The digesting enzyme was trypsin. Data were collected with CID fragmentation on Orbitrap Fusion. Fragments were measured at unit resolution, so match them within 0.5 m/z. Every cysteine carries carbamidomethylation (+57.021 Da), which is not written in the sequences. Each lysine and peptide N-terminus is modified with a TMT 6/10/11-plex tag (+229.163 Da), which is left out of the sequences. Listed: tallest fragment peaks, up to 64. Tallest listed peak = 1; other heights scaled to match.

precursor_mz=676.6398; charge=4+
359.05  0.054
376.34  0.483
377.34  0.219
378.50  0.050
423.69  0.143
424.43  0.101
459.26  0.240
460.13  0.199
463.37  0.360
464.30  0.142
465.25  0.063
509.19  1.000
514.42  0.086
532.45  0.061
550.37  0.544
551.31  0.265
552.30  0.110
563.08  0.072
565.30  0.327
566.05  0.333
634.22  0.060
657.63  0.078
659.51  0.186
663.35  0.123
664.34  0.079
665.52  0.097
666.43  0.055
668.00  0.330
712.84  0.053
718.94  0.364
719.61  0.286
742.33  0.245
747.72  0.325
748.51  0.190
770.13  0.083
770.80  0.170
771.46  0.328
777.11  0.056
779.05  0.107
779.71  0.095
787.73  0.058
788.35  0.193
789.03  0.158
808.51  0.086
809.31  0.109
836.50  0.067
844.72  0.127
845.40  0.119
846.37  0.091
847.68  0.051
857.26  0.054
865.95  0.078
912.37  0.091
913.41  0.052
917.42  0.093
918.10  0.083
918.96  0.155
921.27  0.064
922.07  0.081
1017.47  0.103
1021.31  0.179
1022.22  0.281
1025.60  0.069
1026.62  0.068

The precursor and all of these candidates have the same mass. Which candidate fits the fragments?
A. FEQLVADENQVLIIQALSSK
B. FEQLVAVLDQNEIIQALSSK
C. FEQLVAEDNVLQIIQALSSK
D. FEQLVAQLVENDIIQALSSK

Answer B: FEQLVAVLDQNEIIQALSSK.

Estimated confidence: 99%
Peaks accounted for: 376.34 (y1), 463.37 (y2), 550.37 (y3), 663.35 (y4), 844.72 (y13^2), 808.51 (b12^2), 1021.31 (b16^2), 532.45 (y3-H2O), 464.30 (y2 M+1), 551.31 (y3 M+1)